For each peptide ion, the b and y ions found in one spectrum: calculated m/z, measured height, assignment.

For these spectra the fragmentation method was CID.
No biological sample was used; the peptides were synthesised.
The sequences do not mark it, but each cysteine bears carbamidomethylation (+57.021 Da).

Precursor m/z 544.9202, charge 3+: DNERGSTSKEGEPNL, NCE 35
343.198	19	y3
472.240	2	y4
487.743	3	y9²⁺
488.228	6	b9²⁺
531.259	2	y10²⁺
581.260	5	b11²⁺
637.820	2	y12²⁺
645.781	42	b12²⁺
658.304	2	y6
659.274	2	b6
694.308	5	b13²⁺
702.342	1	y13²⁺
751.329	100	b14²⁺
760.322	3	b7
847.354	1	b8

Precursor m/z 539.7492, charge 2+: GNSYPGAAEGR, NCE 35
172.072	1	b2
232.140	1	y2
259.104	3	b3
329.169	7	y7²⁺
361.183	8	y3
410.701	4	y8²⁺
422.167	15	b4
432.220	6	y4
454.217	4	y9²⁺
503.257	2	y5
560.279	2	y6
647.278	3	b7
657.331	100	y7
718.315	2	b8
820.395	6	y8
847.358	1	b9
907.427	6	y9

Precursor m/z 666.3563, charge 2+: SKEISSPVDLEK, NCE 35
216.134	16	b2
276.155	3	y2
345.177	19	b3
389.239	17	y3
414.727	2	b8²⁺
458.261	28	b4
504.266	6	y4
545.293	12	b5
622.840	4	y11²⁺
632.325	11	b6
700.388	31	y6
787.420	40	y7
828.446	3	b8
874.452	100	y8
943.473	22	b9
987.536	60	y9
1056.557	6	b10
1116.578	77	y10
1185.600	10	b11